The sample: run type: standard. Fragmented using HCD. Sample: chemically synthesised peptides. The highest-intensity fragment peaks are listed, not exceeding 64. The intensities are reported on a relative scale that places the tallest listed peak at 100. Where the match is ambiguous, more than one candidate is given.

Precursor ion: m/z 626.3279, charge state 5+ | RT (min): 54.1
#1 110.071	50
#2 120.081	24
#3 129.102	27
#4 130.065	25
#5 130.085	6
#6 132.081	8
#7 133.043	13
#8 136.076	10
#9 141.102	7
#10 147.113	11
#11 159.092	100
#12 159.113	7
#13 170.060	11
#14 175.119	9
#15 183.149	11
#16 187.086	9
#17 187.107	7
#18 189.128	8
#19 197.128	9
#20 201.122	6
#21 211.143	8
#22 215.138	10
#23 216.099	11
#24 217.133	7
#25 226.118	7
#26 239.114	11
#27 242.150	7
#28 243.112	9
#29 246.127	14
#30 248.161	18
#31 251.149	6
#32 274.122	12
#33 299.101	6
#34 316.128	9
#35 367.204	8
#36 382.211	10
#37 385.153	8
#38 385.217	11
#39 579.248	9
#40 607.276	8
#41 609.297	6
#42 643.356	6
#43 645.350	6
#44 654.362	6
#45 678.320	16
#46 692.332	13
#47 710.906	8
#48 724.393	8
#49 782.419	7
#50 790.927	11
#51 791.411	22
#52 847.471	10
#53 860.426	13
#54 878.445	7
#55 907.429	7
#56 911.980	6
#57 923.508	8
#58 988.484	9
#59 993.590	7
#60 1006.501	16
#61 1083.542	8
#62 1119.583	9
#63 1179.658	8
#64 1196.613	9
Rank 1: VSGPHEALSQLWELC[Carbamidomethyl]LQWLRPEIHTK
Estimated probability: 99%
Alternative assignments: none close
PTMs: carbamidomethylation on C15
Theoretical neutral mass: 3126.6073 Da
Precursor neutral mass: 3126.603 Da
Order not fixed by the main ion series: V1-S2, G3-E6, L19-R20, P21-I23
Labelled peaks: 110.071 is H immonium | 129.102 is y1-H2O | 130.085 is y1-NH3 | 133.043 is C(cam) immonium | 147.113 is y1 | 159.092 is W immonium | 159.113 is a2 | 187.107 is b2 | 201.122 is internal-LS | 216.099 is internal-SQ | 226.118 is b3-H2O | 239.114 is internal-HT | 242.150 is internal-QL | 246.127 is internal-LC[Carbamidomethyl]-CO | 248.161 is y2 | 251.149 is internal-IH | 274.122 is internal-LC[Carbamidomethyl] | 316.128 is internal-WE | 367.204 is y3-H2O | 385.217 is y3 | 607.276 is b6 | 645.350 is y10-H2O++ | 654.362 is y10++ | 678.320 is b7 | 710.906 is y11++ | 724.393 is y6 | 782.419 is y12-NH3++ | 790.927 is y12++ | 791.411 is b8 | 847.471 is y13++ | 860.426 is b9-H2O | 878.445 is b9 | 911.980 is y14++ | 988.484 is b10-H2O | 993.590 is y8 | 1006.501 is b10 | 1119.583 is b11 | 1179.658 is y9